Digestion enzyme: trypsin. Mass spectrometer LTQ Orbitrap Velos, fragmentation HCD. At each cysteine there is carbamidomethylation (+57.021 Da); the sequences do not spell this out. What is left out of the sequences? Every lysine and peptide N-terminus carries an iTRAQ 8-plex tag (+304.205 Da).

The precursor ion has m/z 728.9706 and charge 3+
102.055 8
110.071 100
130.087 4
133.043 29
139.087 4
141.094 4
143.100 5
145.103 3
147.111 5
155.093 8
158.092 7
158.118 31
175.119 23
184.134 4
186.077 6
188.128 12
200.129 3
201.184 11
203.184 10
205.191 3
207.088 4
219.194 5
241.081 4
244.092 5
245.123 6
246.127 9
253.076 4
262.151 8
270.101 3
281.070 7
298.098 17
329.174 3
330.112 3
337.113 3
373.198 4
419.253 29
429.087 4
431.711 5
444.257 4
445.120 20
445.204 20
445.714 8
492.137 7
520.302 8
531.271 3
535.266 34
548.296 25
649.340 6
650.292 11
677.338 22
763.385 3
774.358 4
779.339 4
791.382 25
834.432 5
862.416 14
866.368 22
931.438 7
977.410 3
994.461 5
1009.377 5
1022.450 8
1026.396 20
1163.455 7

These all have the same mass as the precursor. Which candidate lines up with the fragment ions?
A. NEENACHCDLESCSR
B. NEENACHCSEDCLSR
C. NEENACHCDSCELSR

B

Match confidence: near certain, 99%
Fragment annotation: 102.055: imm(E); 110.071: imm(H); 133.043: imm(C(cam)); 158.092: y1-NH3; 175.119: y1; 244.092: internal EN; 245.123: y2-NH3; 262.151: y2; 270.101: internal CH-CO; 298.098: internal CH; 419.253: b1; 492.137: internal CSED; 520.302: a2; 531.271: b2-NH3; 535.266: y4; 548.296: b2; 649.340: a3; 650.292: y5; 677.338: b3; 763.385: a4; 774.358: b4-NH3; 779.339: y6; 791.382: b4; 834.432: a5; 862.416: b5; 866.368: y7; 994.461: a6; 1009.377: y8-NH3; 1022.450: b6; 1026.396: y8; 1163.455: y9